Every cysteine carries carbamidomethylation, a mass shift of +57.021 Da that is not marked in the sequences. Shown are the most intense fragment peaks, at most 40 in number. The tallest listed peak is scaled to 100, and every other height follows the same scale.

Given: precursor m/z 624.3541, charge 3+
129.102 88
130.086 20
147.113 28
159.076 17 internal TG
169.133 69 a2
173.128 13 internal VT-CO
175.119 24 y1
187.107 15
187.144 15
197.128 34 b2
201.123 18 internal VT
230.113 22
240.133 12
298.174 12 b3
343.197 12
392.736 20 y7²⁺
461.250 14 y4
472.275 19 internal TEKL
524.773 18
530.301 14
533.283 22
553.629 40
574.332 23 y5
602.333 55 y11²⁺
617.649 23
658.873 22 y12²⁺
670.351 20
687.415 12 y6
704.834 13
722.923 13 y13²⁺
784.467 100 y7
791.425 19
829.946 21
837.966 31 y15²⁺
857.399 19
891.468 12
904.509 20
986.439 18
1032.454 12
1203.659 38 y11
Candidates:
  PVTEKLPANHPLLTGQR (confident)
Elemental formula: C83H139N25O24
Calculated monoisotopic mass: 1870.0425 Da
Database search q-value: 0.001
Observed mass: 1870.040 Da
Order taken from the database: P1-V2, P7-H10, T14-Q16

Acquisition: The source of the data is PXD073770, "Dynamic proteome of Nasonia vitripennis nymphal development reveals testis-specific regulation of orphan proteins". Origin (species): Nasonia vitripennis. Proteins were subjected to digestion with trypsin. Recorded on Q Exactive HF.